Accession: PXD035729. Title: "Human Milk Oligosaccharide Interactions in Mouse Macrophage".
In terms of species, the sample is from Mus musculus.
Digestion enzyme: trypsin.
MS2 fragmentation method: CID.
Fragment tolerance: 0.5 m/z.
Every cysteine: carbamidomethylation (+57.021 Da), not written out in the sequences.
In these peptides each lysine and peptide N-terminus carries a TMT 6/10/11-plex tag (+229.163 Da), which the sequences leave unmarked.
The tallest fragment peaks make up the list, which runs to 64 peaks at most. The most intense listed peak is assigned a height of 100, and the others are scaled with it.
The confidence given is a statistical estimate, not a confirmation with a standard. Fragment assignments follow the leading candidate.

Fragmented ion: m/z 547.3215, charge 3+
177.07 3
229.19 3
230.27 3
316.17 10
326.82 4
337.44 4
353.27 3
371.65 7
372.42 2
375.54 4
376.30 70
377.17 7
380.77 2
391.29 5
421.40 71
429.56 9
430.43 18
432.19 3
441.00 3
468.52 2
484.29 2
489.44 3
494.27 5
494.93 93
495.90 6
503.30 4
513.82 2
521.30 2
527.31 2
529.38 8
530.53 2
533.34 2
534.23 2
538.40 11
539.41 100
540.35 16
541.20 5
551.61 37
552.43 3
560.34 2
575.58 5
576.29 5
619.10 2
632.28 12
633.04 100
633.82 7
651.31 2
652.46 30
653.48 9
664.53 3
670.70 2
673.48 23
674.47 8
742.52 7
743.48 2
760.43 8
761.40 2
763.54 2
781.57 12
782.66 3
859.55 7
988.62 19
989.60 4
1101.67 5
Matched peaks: 376.30 -> y(1); 539.41 -> y(2); 652.46 -> y(3); 326.82 -> y(3)^2; 781.57 -> y(4); 391.29 -> y(4)^2; 441.00 -> y(5)^2; 503.30 -> b(3); 560.34 -> b(4); 673.48 -> b(5); 337.44 -> b(5)^2; 760.43 -> b(6); 380.77 -> b(6)^2; 859.55 -> b(7); 430.43 -> b(7)^2; 988.62 -> b(8); 494.93 -> b(8)^2; 1101.67 -> b(9); 551.61 -> b(9)^2; 633.04 -> b(10)^2; 763.54 -> y(4)-18; 742.52 -> b(6)-18; 421.40 -> b(7)-18^2; 377.17 -> y(1)+i; 540.35 -> y(2)+i; 653.48 -> y(3)+i; 674.47 -> b(5)+i; 743.48 -> b(6)-18+i; 761.40 -> b(6)+i; 782.66 -> y(4)+i; 989.60 -> b(8)+i
ID: MAAGISVELYK (99%)
PTMs: only the fixed ones
Mass error: +0.4 ppm
Bond coverage: 8 of 10
Species: Mus musculus
Neutral mass: 1638.943 Da
Stretches of unproven order: M1-A3